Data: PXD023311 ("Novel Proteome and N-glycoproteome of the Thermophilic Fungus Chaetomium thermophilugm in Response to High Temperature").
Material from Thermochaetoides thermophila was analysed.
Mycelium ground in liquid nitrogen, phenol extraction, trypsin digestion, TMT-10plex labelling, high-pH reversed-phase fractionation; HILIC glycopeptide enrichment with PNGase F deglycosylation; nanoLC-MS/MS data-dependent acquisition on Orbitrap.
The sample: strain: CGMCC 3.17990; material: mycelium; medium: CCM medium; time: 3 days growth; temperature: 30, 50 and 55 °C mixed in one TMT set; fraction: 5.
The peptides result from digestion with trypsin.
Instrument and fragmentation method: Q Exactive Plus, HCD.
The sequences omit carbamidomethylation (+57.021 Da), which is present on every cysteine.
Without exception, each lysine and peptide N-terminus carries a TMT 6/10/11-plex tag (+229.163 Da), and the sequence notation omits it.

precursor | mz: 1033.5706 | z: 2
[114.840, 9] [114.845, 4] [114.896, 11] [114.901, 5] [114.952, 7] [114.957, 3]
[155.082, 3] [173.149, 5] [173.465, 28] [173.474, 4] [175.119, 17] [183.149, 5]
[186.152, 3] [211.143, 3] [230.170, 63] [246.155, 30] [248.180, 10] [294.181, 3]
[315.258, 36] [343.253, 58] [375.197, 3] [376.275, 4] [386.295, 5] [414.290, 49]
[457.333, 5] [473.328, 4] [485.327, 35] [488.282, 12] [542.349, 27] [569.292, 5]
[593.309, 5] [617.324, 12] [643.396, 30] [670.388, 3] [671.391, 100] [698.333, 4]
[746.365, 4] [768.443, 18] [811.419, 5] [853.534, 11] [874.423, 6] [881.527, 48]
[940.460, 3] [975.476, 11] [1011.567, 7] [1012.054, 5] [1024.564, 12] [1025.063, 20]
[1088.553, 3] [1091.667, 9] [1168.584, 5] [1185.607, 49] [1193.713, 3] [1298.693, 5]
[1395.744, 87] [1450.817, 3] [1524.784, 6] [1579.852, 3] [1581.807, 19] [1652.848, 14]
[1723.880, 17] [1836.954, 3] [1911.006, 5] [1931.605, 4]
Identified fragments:
mz,ion
175.119,y1+
246.155,y2+
375.197,y3+
488.282,y4+
617.324,y5+
746.365,y6+
874.423,y7+
975.476,y8+
1088.553,y9+
1185.607,y10+
593.309,y10++
1298.693,y11+
1395.744,y12+
1524.784,y13+
1581.807,y14+
1652.848,y15+
1723.880,y16+
343.253,b1+
414.290,b2+
485.327,b3+
542.349,b4+
671.391,b5+
768.443,b6+
881.527,b7+
1091.667,b9+
1168.584,y10-NH3+
315.258,a1+
386.295,a2+
457.333,a3+
643.396,a5+
853.534,a7+
1024.564,precursor-H2O++
1025.063,precursor-NH3++
183.149,PL-CO internal
211.143,PL internal
569.292,PLTQE internal
698.333,PLTQEE internal
230.170,intact tag
Likeliest peptide: IAAGEPLPLTQEEIEAR 99%
Modified residues: only the fixed ones
Calculated mass: 2065.1258 Da
Precursor mass error: +0.4 ppm
Explained intensity: 85%
Backbone bonds with an ion: 16 of 16
Neutral mass: 2065.127 Da